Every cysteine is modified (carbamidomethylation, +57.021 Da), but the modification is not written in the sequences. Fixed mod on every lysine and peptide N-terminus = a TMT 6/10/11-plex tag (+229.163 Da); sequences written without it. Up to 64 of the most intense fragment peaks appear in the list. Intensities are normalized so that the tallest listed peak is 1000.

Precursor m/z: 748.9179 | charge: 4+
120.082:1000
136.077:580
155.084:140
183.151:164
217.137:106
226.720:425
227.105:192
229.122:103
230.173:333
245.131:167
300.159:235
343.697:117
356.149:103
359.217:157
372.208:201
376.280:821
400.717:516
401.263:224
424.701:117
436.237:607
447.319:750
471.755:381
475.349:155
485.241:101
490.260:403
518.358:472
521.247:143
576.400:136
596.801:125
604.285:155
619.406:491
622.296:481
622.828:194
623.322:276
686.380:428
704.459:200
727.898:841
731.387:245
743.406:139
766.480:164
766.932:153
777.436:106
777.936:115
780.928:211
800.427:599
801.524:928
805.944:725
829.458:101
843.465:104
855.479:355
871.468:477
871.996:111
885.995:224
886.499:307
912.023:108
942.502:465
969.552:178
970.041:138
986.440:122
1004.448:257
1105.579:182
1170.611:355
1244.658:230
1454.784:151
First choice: EMPVGGAALDLVGVPLPEETFTAAK, carrying a sodium ion in place of a proton (+21.982 Da) at an undetermined site (confidence 90%)
Marked peaks: 376.28 = y1 | 447.32 = y2 | 518.36 = y3 | 619.41 = y4 | 766.48 = y5 | 1244.66 = y9 | 622.83 = y9 2+ | 1454.78 = y11 | 727.90 = y11 2+ | 777.44 = y12 2+ | 805.94 = y13 2+ | 855.48 = y14 2+ | 912.02 = y15 2+ | 359.22 = b1 | 490.26 = b2 | 686.38 = b4 | 743.41 = b5 | 800.43 = b6 | 871.47 = b7 | 942.50 = b8 | 1170.61 = b10 | 843.47 = a7 | 229.12 = LD internal | 300.16 = ALD internal | 120.08 = Imm-F | 230.17 = intact tag | 623.32 = y9 2+ isotope | 777.94 = y12 2+ isotope

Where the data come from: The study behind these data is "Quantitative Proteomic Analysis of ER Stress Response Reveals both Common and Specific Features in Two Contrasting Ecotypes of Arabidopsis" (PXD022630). The origin of the sample is Arabidopsis thaliana. Sample conditions: material: whole seedlings. Digest: trypsin. Fragmentation was carried out by HCD, with Q Exactive as the instrument.